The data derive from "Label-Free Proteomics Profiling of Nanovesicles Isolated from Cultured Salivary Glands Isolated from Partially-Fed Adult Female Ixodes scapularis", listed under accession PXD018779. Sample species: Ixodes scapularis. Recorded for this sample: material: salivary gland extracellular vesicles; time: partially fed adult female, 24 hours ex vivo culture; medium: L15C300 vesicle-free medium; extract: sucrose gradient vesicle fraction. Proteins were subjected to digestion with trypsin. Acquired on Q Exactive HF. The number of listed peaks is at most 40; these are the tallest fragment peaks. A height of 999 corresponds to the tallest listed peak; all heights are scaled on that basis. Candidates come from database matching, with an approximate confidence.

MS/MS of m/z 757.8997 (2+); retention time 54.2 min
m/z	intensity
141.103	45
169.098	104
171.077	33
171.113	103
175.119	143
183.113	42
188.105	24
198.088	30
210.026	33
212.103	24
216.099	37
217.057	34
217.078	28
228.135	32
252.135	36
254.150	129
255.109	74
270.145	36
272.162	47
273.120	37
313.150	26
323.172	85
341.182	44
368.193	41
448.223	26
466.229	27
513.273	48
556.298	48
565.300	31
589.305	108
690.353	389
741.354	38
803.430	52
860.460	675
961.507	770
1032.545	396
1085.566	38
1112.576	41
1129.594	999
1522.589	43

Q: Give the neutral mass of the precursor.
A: Applying (m/z − 1.00728) × 2 yields 1513.785 Da.

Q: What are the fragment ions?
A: 1129.594 -> y11; 961.507 -> y9; 860.460 -> y8; 1032.545 -> y10; 690.353 -> y6; 175.119 -> y1; 254.150 -> b3-H2O; 589.305 -> y5; 169.098 -> internal-PA; 171.113 -> b2; 255.109 -> internal-GTN-H2O; 803.430 -> y7; 556.298 -> y11-H2O^2; 272.162 -> b3; 141.103 -> internal-PA-CO; 368.193 -> b4-H2O; 1112.576 -> y11-NH3; 216.099 -> internal-TN; 273.120 -> internal-GTN; 270.145 -> internal-PAT; 252.135 -> internal-PAT-H2O; 565.300 -> y11^2; 198.088 -> internal-TN-H2O; 466.229 -> b5-NH3; 313.150 -> internal-TNP; 212.103 -> internal-NP; 188.105 -> internal-TN-CO

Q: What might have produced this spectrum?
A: LGTNPATGLTSQQAR, probability 99%

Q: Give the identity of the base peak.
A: The ion observed at m/z 1129.594 is y11. It represents the last 11 residues (PATGLTSQQAR), charge 1+.

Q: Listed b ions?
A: b2 and b3.

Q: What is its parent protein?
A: Sodium/potassium-transporting ATPase subunit alpha (A0A4D5S1R3), residues 94 to 108 (other genes whose proteins hold it: 3).